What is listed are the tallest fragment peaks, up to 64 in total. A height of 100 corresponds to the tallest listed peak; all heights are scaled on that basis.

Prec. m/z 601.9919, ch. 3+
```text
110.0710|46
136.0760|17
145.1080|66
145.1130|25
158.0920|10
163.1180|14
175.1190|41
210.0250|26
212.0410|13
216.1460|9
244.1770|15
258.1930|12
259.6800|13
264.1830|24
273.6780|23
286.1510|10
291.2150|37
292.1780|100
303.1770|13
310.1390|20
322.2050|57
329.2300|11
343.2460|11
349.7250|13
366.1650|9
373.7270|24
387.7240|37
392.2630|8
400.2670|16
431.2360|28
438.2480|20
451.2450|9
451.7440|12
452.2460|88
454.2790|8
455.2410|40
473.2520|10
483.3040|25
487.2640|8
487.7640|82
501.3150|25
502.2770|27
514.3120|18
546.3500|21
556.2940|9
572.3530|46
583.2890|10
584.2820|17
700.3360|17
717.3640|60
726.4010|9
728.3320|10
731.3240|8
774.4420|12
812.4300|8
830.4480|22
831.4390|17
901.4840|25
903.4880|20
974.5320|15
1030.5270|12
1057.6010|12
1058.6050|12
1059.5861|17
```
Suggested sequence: [iTRAQ4plex]-K[iTRAQ4plex]EPMEALNTAQGAR - 0.99
Molecular formula: C70[13C]6H130N22[15N]2O24S
Matched intensity: 46%
Bond coverage: 10 of 13
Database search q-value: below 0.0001
Protein: Transmembrane protein 65 (Tmem65, Q4VAE3)
Taxon: Mus musculus
Measured neutral mass: 1802.954 Da
Residues whose order the peaks leave open: K1-E2, N8-T9, G12-A13
Ions assigned: 175.1190 (y1); 303.1770 (y3); 431.2360 (y4); 502.2770 (y5); 717.3640 (y7); 830.4480 (y8); 901.4840 (y9); 451.2450 (y9^2+); 1030.5270 (y10); 546.3500 (b2); 273.6780 (b2^2+); 322.2050 (b3^2+); 774.4420 (b4); 387.7240 (b4^2+); 903.4880 (b5); 452.2460 (b5^2+); 487.7640 (b6^2+); 158.0920 (y1-NH3); 286.1510 (y3-NH3); 700.3360 (y7-NH3); 812.4300 (y8-H2O); 145.1080 (tag ion)

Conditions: The sample was prepared from Mus musculus. Experimental condition: material: sperm; itraq mix: Cmtm4 knockout and wild type. Enzyme: trypsin. The instrument was Q Exactive.